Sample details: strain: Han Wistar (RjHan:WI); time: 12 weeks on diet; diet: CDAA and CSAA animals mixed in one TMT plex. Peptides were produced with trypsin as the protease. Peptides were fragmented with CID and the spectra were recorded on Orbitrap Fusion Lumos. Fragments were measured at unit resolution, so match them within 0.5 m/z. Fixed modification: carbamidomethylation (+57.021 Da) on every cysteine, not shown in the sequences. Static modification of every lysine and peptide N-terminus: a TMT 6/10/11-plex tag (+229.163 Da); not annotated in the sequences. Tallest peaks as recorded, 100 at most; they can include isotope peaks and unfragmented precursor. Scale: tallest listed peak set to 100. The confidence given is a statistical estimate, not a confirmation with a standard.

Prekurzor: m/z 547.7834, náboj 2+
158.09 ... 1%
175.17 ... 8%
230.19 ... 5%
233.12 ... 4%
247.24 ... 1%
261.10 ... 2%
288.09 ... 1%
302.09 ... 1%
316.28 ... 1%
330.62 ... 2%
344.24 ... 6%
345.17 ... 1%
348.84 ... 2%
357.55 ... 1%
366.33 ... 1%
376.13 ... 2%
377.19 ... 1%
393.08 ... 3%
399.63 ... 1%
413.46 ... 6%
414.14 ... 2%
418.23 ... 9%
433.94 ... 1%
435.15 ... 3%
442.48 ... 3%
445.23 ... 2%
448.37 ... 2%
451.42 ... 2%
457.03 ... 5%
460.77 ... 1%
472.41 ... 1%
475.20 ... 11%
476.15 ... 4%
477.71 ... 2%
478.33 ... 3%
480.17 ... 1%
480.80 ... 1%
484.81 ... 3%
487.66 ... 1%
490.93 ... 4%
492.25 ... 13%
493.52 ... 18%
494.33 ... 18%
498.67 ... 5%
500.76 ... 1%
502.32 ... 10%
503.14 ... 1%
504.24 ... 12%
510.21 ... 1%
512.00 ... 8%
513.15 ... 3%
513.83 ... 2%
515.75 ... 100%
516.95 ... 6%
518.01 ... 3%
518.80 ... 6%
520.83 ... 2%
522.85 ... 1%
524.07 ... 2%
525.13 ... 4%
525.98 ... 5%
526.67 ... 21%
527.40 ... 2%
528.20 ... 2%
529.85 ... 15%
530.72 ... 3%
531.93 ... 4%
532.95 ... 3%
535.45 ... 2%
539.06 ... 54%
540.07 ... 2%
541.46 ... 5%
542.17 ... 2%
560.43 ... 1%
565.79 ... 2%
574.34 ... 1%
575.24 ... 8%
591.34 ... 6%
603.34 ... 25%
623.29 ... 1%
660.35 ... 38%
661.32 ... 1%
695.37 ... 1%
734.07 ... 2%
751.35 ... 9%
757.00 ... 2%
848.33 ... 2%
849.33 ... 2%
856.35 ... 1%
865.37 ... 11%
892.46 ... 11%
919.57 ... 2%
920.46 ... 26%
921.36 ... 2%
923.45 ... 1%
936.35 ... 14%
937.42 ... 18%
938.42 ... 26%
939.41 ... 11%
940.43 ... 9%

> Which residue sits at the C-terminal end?
That is arginine (R).

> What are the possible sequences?
  NCVGPYR [99%]

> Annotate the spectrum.
mz,ion
175.17,y1
435.15,y3
492.25,y4
591.34,y5
751.35,y6
344.24,b1
504.24,b2
603.34,b3
660.35,b4
920.46,b6
418.23,y3-NH3
475.20,y4-NH3
575.24,a3
892.46,a6
539.06,precursor-H2O++
476.15,y4-NH3 isotope
661.32,b4 isotope
921.36,b6 isotope

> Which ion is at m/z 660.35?
The peak at m/z 660.35 is b4: the first 4 residues (NCVG), charge 1+.

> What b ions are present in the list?
b1, b2, b3, b4 and b6.

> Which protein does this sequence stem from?
Saccharopine dehydrogenase-like oxidoreductase (Sccpdh, Q6AY30), residues 97 to 103.

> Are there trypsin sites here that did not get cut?
There are none.